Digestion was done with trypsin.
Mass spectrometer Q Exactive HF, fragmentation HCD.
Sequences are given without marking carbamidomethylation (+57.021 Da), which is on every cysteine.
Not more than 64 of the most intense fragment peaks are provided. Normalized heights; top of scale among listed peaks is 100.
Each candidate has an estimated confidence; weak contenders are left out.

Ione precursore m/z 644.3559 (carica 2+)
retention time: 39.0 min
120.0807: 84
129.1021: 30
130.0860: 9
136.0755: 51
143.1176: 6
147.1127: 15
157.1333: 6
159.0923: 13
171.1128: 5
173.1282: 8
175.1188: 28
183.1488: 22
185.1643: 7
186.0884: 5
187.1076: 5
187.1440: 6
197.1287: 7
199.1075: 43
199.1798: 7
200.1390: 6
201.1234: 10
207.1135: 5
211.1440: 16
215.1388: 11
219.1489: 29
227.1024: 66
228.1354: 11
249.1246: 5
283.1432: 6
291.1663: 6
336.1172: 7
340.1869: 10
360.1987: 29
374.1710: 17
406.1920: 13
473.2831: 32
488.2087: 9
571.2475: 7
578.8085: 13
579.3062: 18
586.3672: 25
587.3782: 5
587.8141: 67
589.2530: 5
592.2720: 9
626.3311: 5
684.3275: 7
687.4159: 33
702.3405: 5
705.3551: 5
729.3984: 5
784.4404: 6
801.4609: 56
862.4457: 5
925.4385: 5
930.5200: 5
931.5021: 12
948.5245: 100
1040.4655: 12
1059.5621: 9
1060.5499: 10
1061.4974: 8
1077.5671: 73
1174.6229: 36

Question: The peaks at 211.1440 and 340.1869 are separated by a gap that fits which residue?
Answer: The distance between the peaks is 129.0429, which fits the residue mass of glutamate (E), 129.0426.

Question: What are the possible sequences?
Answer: IPEFNTIIGQR (99%)

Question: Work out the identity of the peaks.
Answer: y8 = 948.5245, imm F = 120.0807, y9 = 1077.5671, y10(2+) = 587.8141, int(PE) = 227.1024, y7 = 801.4609, int(PE-CO) = 199.1075, y10 = 1174.6229, y6 = 687.4159, y4 = 473.2831, y3 = 360.1987, y1 = 175.1188, y5 = 586.3672, a2 = 183.1488, y10-NH3(2+) = 579.3062, int(PEF) = 374.1710, b2 = 211.1440, y10-H2O(2+) = 578.8085, y8-NH3 = 931.5021, int(TI) = 215.1388, b3 = 340.1869, y9-NH3 = 1060.5499, y9-H2O = 1059.5621, int(TI-H2O) = 197.1287, int(IG-CO) = 143.1176, int(TI-CO) = 187.1440, int(GQ) = 186.0884, int(IG) = 171.1128, y8-H2O = 930.5200, b6 = 702.3405

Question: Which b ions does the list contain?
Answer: b2, b3 and b6.

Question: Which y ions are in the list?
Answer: y1, y3, y4, y5, y6, y7, y8, y9 and y10.